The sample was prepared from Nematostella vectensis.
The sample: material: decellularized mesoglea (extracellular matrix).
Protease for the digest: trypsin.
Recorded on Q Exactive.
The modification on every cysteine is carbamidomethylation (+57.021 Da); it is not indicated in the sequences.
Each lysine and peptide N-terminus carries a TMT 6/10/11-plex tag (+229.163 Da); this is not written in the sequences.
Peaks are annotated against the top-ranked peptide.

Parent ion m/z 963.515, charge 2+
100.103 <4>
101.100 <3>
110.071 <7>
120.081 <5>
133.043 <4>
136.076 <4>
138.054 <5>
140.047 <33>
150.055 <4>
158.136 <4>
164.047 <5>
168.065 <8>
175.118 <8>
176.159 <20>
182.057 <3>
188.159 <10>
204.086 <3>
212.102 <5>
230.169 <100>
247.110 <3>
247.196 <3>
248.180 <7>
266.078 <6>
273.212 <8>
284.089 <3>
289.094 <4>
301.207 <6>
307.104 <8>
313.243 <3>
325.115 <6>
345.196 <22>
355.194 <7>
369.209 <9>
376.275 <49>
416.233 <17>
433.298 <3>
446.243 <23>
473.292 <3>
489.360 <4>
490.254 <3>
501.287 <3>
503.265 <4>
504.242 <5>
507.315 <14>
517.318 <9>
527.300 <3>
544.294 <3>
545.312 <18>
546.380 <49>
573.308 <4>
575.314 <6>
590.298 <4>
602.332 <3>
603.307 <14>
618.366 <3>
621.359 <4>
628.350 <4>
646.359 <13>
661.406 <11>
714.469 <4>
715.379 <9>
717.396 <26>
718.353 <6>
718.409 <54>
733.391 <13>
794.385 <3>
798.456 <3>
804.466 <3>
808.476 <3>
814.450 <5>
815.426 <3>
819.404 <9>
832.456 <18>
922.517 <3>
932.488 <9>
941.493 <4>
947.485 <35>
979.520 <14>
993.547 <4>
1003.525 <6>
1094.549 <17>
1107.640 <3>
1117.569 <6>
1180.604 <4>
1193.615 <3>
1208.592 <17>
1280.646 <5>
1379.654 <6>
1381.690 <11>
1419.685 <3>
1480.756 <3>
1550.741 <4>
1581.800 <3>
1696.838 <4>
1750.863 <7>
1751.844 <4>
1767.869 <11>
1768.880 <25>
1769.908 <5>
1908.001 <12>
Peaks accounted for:
m/z 230.169: intact tag
m/z 718.409: y4
m/z 376.275: y1
m/z 947.485: b7
m/z 446.243: b2
m/z 345.196: b1
m/z 545.312: b3
m/z 832.456: b6
m/z 1094.549: b8
m/z 1208.592: b9
m/z 507.315: y2
m/z 979.520: y6
m/z 646.359: b4
m/z 733.391: b5
m/z 1381.690: y10
m/z 517.318: a3
m/z 715.379: b5-H2O
m/z 814.450: b6-H2O
m/z 120.081: immonium F
m/z 1280.646: y9
m/z 1180.604: a9
m/z 621.359: y3
m/z 1550.741: b12
m/z 628.350: b4-H2O
m/z 527.300: b3-H2O
m/z 1419.685: b11
m/z 1193.615: y8
m/z 1581.800: y12
m/z 815.426: y5-NH3
m/z 804.466: a6
m/z 1480.756: y11
m/z 618.366: a4
Sequence: DTVTSVDFNPNMK, 90%
Formula: C78[13C]8H138N18[15N]2O27S | Protein: POC1 centriolar protein homolog A (NEMVEDRAFT_v1g162437, A7RTA6) | Protein's organism: Nematostella vectensis | Residues the ladder does not order: none